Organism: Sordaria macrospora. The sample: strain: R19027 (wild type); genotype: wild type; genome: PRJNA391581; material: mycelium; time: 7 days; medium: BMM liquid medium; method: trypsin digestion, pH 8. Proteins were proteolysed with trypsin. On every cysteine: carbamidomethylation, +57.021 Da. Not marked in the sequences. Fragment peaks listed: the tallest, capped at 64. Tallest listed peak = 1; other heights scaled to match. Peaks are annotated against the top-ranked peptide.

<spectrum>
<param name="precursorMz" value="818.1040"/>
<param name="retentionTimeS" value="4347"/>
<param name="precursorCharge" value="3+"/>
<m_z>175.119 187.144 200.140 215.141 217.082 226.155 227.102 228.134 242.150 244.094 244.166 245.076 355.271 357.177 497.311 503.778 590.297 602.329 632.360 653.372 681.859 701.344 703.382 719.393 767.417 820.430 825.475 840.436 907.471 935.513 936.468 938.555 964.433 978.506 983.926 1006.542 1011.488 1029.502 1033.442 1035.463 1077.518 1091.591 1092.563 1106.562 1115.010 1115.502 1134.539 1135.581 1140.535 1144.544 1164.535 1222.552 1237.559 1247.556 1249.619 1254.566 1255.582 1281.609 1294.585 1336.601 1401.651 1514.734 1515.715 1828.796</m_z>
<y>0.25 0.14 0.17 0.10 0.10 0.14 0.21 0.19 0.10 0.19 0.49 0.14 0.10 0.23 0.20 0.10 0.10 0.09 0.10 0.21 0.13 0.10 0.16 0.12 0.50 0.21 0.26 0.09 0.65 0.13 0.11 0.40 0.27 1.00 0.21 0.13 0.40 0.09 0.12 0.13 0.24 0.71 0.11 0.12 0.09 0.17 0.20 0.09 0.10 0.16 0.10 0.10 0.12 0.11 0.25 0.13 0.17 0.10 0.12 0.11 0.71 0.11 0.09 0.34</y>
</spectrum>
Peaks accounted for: 1401.65: y12+ | 244.17: y2+ | 938.56: b8+ | 1011.49: y9+ | 825.48: b7+ | 357.18: int(NLE) | 703.38: y6+ | 226.16: b4-H2O++ | 1254.57: y11+ | 1237.56: y11-NH3+ | 1514.73: y13+ | 936.47: y8-H2O+ | 355.27: b3+ | 701.34: y12++ | 590.30: y5+ | 840.44: y7+
Best hit: KLINLENLIFDQGNHLMTNPK [0.99]
Explained intensity: 28%; Species: Sordaria macrospora; Measured neutral mass: 2451.290 Da